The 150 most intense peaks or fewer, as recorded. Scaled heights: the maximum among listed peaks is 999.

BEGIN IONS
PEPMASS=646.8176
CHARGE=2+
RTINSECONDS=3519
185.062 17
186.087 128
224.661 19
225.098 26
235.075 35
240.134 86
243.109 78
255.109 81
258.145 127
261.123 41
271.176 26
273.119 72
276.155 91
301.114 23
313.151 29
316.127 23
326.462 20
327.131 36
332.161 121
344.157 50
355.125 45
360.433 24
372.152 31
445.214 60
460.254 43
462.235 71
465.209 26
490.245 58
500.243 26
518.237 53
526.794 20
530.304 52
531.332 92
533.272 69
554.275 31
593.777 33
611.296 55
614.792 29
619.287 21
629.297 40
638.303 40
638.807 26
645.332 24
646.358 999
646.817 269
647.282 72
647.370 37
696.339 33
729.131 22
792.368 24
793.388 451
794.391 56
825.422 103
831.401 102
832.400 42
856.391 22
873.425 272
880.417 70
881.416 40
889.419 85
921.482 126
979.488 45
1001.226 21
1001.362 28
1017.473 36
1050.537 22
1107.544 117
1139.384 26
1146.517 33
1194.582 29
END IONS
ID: ANGEKPYAWEK - confident
Modified residues: none; Precursor mass error: +0.7 ppm; Protein match: L-cysteine S-thiosulfotransferase subunit SoxA (soxA, Q8KDM7); Residues: 140-150; Order not fixed by the main ion series: none
Assigned peaks:
ion	m/z
b2	186.087
b3-H2O	225.098
b3	243.109
y2-H2O	258.145
internal PY	261.123
y2	276.155
internal NGE	301.114
internal WE	316.127
internal PYA	332.161
a4	344.157
b4-NH3	355.125
b4	372.152
y3-NH3	445.214
internal KPYA	460.254
y3	462.235
b5	500.243
internal PYAW	518.237
y4	533.272
y9²⁺	554.275
y10²⁺	611.296
parent-NH3²⁺	638.303
parent-NH3²⁺ 13C	638.807
parent²⁺	646.817
internal PYAWE	647.282
y5	696.339
y6	793.388
y6 13C	794.391
b8	831.401
b8 13C	832.400
y7	921.482
b9	1017.473
y8	1050.537
y9	1107.544
b10	1146.517

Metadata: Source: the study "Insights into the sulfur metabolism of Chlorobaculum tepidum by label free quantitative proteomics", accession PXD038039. Organism of origin: Chlorobaculum tepidum TLS. Sample details: material: whole cell lysate; time: 20 hours post incubation. Digestion enzyme: trypsin. How were the ions fragmented? By HCD.